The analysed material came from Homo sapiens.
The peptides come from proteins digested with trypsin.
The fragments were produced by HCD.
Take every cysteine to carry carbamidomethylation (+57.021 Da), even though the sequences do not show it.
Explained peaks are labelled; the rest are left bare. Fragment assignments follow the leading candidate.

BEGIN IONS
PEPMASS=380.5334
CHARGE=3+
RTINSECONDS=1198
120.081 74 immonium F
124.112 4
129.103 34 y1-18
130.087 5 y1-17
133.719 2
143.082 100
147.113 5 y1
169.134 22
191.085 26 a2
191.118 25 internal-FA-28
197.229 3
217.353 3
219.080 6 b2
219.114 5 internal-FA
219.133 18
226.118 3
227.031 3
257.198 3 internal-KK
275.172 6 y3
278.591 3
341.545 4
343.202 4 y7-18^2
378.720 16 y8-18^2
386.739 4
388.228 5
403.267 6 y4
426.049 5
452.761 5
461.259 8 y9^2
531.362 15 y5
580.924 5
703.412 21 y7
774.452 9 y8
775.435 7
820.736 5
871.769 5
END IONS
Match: SMFAGDKKGAK (high)
PTMs: none
Molecular formula: C49H82N14O15S
Bond coverage: 7 of 10
Taxon: Homo sapiens
Order taken from the database: S1-M2, G5-D6, G9-A10